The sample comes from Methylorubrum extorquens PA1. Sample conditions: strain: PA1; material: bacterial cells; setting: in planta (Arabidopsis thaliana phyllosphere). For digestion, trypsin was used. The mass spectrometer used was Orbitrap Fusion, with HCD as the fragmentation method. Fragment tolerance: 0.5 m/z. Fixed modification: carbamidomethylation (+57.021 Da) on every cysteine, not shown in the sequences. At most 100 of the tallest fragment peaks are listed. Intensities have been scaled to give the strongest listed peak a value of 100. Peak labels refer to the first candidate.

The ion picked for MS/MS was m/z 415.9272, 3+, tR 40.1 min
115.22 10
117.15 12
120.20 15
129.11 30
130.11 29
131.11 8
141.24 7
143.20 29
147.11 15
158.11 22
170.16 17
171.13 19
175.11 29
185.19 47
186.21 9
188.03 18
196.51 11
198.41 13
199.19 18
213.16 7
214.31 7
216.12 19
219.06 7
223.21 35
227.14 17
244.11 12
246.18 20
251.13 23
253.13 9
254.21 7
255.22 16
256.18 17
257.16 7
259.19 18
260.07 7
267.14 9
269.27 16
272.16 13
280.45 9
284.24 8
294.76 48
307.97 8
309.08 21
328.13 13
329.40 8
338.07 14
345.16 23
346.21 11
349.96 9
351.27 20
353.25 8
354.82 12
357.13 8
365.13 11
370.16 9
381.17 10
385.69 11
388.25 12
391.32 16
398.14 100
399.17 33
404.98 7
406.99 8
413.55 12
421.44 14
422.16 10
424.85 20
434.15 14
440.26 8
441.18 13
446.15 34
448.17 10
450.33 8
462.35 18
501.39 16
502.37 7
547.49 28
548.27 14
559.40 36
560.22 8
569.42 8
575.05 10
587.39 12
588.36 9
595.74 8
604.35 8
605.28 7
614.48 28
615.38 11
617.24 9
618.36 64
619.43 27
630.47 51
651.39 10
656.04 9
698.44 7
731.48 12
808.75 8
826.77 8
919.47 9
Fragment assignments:
ion	m/z
y1	175.11
b5²⁺	259.19
y3	345.16
y4	446.15
y9²⁺	462.35
y5	559.40
y5 13C	560.22
y11²⁺	575.05
y6	630.47
Top candidate: PKPPPVALTGIR
Reliability: 0.99
Modifications: none
Mass error: -0.6 ppm
Explained intensity: 14%
Bond coverage: 8 of 11
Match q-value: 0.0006
Neutral mass: 1244.760 Da
Residues whose order the peaks leave open: K2-P3, G10-I11